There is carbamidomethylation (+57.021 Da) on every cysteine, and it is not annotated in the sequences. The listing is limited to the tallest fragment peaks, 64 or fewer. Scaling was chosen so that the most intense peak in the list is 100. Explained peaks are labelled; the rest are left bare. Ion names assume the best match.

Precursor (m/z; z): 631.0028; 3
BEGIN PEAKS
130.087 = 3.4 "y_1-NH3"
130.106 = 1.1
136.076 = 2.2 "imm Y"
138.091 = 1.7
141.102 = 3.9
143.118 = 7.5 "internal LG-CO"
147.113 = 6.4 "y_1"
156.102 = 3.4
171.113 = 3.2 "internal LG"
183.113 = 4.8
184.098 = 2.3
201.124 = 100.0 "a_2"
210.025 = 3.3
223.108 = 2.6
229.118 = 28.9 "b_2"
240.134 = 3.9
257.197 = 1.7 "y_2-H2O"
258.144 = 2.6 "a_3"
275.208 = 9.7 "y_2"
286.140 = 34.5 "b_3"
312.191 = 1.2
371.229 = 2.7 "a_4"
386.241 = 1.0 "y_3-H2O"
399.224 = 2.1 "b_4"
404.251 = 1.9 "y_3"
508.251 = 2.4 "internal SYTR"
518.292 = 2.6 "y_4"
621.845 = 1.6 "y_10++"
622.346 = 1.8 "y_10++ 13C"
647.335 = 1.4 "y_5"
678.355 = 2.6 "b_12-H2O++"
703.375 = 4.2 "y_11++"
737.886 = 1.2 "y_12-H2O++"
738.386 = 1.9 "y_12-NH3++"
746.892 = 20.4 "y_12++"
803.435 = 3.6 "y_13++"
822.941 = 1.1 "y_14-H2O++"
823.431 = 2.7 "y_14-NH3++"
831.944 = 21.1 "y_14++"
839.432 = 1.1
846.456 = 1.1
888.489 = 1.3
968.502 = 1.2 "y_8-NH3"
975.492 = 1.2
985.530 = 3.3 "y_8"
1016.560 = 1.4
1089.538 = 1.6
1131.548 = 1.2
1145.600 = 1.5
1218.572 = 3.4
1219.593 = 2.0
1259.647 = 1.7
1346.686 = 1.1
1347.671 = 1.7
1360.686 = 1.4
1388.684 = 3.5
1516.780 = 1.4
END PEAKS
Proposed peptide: DLGLSYTRPLQENEKK
Match probability: 99%
PTMs: none | Molecular formula: C82H135N23O28 | Theoretical neutral mass: 1889.9847 Da | Precursor error: +1.0 ppm | Explained intensity: 84% | Cleavages seen: 11 of 15 | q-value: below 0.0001 | Measured neutral mass: 1889.987 Da

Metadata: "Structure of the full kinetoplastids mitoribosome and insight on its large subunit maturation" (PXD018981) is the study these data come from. Species listed for the study: Leishmania tarentolae and Trypanosoma cruzi cruzi. The digestion used trypsin. For these measurements the instrument was Q Exactive and fragmentation was done by HCD.